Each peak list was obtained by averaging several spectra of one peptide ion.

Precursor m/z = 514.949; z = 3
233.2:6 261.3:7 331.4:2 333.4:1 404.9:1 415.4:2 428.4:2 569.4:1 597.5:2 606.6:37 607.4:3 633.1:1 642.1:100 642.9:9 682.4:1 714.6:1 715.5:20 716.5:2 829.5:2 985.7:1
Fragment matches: 829.5 y7 | 985.7 y9 +GV | 606.6 y11++ +PE | 642.1 y12++ +A | 715.5 y13++ +F | 261.3 b2 +IF | 714.6 b7 | 233.2 a2
Matches:
1. IFAPEGVFLHVGEK	0.99
Modified residues: none | Calculated monoisotopic mass: 1541.8242 Da | Protein: Glutathione hydrolase proenzyme 1 (ggt1, Q9US04)

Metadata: Species: Schizosaccharomyces pombe. Fragmentation used: CID. Expect fragment mass errors of up to 0.5 m/z.